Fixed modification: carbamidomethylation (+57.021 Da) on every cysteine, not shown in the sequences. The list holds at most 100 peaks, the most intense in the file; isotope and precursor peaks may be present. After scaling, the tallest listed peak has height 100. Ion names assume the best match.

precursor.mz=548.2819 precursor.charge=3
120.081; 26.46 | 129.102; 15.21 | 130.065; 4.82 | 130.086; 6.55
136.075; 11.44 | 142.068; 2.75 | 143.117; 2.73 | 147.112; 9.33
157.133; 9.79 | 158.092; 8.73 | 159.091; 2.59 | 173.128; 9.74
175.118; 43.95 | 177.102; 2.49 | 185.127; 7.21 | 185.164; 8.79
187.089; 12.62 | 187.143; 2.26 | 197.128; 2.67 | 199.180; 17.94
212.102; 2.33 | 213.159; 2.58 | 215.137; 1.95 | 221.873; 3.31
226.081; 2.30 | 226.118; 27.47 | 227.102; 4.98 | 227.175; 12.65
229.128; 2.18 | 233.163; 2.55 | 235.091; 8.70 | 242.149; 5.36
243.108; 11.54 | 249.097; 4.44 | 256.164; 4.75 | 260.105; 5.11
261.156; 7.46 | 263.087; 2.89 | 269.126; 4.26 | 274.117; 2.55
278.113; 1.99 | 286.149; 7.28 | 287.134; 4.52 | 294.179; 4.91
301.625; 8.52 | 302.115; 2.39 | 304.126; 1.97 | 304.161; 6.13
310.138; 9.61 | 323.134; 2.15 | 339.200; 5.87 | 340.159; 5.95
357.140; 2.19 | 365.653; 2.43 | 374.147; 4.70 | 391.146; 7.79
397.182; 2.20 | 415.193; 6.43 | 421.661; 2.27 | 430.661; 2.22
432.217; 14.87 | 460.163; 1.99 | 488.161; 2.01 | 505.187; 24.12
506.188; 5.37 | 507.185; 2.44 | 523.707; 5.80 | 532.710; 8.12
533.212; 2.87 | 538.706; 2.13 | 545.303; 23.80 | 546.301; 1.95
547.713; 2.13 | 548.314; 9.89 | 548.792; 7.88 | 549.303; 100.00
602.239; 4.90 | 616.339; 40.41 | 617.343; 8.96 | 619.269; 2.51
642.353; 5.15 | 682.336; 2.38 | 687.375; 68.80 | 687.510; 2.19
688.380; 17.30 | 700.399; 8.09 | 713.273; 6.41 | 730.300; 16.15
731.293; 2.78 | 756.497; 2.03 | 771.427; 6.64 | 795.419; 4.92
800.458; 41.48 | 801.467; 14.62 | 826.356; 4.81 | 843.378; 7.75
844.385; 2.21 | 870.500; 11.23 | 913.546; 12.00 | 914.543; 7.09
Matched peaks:
175.118 → y1 +R
304.161 → y2 +E
432.217 → y3 +Q
545.303 → y4 +L
616.339 → y5 +A
687.375 → y6 +A
800.458 → y7 +L
913.546 → y8 +I
263.087 → b2 +MM
391.146 → b3 +Q
505.187 → b4 +N
602.239 → b5 +P
730.300 → b6 +Q
843.378 → b7 +I
158.092 → y1-NH3
286.149 → y2-H2O
287.134 → y2-NH3
415.193 → y3-NH3
488.161 → b4-NH3
713.273 → b6-NH3
826.356 → b7-NH3
235.091 → a2
157.133 → int LA-CO
185.127 → int LA
199.180 → int IL-CO
212.102 → int NP
226.118 → int PQ
227.175 → int IL
242.149 → int QI
243.108 → int QN
256.164 → int LAA
260.105 → int MQ
339.200 → int PQI
340.159 → int QNP
374.147 → int MQN
506.188 → b4 isotope
546.301 → y4 isotope
617.343 → y5 isotope
688.380 → y6 isotope
801.467 → y7 isotope
844.385 → b7 isotope
914.543 → y8 isotope
Proposed peptides:
1) MMQNPQILAALQER: 99%
Modifications: none
Elemental formula: C69H119N21O21S2
Mass error: -5.6 ppm
Explained intensity: 58%
Source protein: Nucleosome assembly protein 1-like 1 (Nap1l1, P28656)
Organism: Mus musculus
Precursor neutral mass: 1641.824 Da
Cleavage: one end was not made by the enzyme
Order taken from the database: none

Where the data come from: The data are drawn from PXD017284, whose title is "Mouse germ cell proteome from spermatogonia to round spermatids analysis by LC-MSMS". Sample from Mus musculus. Protease for the digest: trypsin. Instrument: Q Exactive HF; fragmentation: HCD.